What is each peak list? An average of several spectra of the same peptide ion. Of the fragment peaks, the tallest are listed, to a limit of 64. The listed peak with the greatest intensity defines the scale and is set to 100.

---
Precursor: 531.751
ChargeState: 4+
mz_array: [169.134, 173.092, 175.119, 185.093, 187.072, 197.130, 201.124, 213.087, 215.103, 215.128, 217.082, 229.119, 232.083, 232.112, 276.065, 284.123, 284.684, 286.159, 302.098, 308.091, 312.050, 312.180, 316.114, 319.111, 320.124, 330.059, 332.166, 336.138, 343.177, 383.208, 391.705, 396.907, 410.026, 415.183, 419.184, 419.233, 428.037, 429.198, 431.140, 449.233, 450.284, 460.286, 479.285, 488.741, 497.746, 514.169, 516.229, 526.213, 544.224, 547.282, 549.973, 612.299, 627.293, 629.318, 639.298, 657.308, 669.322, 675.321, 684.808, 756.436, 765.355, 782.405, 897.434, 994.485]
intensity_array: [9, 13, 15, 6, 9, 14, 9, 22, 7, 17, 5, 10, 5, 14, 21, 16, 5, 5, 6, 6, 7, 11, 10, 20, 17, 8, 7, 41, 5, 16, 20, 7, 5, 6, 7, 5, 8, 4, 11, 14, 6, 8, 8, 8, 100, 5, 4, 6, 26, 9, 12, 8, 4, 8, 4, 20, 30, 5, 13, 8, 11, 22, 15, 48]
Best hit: LDGEEIVDC[Carbamidomethyl]VPDIGYHHR
Estimated confidence: very strong
Close rivals: n/a
PTMs: carbamidomethylation on C9 | Chemical formula: C91H138N26O31S | Calculated monoisotopic mass: 2122.9742 Da | Explained intensity: 64% | Protein's organism: Escherichia coli | Stretches of unproven order: L1-D2, G3-E4
Peak identities: 175.119 is y1 | 312.180 is y2 | 449.233 is y3 | 612.299 is y4 | 669.322 is y5 | 782.405 is y6 | 391.705 is y6^2+ | 897.434 is y7 | 994.485 is y8 | 497.746 is y8^2+ | 332.166 is y8^3+ | 547.282 is y9^2+ | 627.293 is y10^2+ | 684.808 is y11^2+ | 229.119 is b2 | 415.183 is b4 | 544.224 is b5 | 657.308 is b6 | 488.741 is y8-H2O^2+ | 526.213 is b5-H2O | 639.298 is b6-H2O | 201.124 is a2 | 516.229 is a5 | 629.318 is a6 | 169.134 is internal VP-CO | 185.093 is internal PD-CO | 187.072 is internal GE | 197.130 is internal VP | 213.087 is internal PD | 215.103 is internal VD | 276.065 is internal DC[Carbamidomethyl] | 302.098 is internal DGE | 316.114 is internal GEE | 429.198 is internal GEEI | 431.140 is internal DGEE

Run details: organism=Escherichia coli. Fragmented using HCD.